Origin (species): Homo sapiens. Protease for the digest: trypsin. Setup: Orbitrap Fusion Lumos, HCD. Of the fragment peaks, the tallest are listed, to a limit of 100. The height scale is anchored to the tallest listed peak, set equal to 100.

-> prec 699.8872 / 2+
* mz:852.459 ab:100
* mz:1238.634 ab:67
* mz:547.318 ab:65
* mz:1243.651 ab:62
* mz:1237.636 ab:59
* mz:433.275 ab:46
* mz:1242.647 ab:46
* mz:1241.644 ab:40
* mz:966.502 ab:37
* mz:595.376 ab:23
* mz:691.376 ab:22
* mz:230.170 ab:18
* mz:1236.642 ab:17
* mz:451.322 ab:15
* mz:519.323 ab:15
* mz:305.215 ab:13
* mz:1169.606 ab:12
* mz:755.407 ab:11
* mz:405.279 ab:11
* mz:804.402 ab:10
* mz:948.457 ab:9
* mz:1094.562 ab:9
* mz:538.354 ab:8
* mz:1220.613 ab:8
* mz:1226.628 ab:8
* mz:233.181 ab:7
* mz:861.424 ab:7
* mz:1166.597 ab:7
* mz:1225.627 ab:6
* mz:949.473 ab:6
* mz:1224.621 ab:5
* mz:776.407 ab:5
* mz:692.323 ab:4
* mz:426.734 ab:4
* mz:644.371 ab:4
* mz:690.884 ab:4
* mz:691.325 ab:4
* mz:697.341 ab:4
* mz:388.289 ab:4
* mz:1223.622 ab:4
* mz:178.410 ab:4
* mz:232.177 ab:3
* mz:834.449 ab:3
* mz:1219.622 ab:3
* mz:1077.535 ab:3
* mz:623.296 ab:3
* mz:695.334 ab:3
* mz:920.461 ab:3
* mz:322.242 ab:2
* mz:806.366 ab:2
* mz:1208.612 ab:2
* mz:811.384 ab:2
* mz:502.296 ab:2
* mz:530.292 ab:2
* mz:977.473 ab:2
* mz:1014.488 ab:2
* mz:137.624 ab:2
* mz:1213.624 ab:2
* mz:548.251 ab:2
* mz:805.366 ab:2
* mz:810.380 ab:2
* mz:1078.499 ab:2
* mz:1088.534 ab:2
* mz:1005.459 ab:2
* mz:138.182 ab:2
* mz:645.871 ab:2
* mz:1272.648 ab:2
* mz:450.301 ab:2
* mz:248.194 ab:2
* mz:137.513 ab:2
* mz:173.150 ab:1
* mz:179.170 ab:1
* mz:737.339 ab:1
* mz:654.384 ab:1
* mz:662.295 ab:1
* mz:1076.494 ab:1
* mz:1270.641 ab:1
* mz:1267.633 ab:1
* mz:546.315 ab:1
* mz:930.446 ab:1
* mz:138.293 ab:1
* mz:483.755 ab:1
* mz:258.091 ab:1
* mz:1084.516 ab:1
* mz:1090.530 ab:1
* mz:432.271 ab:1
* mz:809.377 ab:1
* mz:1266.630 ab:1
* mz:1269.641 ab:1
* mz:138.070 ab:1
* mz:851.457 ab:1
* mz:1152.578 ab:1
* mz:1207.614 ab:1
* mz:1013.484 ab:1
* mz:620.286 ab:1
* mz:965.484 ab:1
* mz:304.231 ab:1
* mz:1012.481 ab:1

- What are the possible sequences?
  [+304.2071]-QNPC[+57.0215]GSK[+304.2071]
Reliability: almost certain

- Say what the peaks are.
  451.322 → y1
538.354 → y2
595.376 → y3
755.407 → y4
852.459 → y5
426.734 → y5 2+
966.502 → y6
483.755 → y6 2+
433.275 → b1
547.318 → b2
644.371 → b3
804.402 → b4
861.424 → b5
948.457 → b6
834.449 → y5-H2O
949.473 → y6-NH3
530.292 → b2-NH3
930.446 → b6-H2O
405.279 → a1
519.323 → a2
776.407 → a4
920.461 → a6
690.884 → precursor-H2O 2+
691.376 → precursor-NH3 2+
258.091 → int(PC[+57.0215])
305.215 → cleaved tag

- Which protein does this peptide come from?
  Cyclin-dependent kinase inhibitor 1 (CDKN1A, P38936), residues 10 to 16.